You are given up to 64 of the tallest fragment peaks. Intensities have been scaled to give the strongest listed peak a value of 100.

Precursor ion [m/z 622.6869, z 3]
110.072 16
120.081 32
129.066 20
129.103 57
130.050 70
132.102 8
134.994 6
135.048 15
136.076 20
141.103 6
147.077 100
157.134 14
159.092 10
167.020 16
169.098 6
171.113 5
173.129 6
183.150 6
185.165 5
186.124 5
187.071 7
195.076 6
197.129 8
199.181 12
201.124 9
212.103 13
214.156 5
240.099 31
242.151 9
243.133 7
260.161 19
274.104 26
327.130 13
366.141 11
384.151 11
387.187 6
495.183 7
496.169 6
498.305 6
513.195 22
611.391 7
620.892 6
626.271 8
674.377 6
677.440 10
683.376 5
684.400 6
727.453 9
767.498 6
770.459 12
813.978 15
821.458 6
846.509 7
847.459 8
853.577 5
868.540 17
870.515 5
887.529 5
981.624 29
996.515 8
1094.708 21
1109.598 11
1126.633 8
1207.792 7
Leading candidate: [Gln->pyro-Glu]-QQSGELLTRLKQIGALQ
Est. probability: 99%
Competing matches: none
Elemental formula: C81H140N24O26
Calculated mass: 1865.0371 Da
Matched intensity: 52%
Bond coverage: 10 of 16
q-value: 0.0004
Ions assigned:
147.077 → y1
130.050 → y1-NH3
240.099 → b2
274.104 → internal-SGE
513.195 → b5
129.066 → y1-H2O
260.161 → y2
813.978 → y15++
327.130 → b3
212.103 → a2
770.459 → y14++
1109.598 → b10
384.151 → b4
366.141 → b4-H2O
677.440 → y12++
242.151 → y2-H2O
996.515 → b9
626.271 → b6
495.183 → b5-H2O
187.071 → internal-GE
243.133 → y2-NH3
674.377 → b12-H2O++
496.169 → b5-NH3
387.187 → internal-SGEL
620.892 → y11++
683.376 → b12++
171.113 → internal-IG

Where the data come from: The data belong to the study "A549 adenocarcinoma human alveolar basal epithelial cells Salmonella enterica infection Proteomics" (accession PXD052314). Species in the dataset: Escherichia coli and Homo sapiens. Conditions of this sample: strain: A549; material: cells. The spectra come from peptides that were not subjected to protease digestion. Note that the data were acquired on Orbitrap Exploris 480 with HCD fragmentation.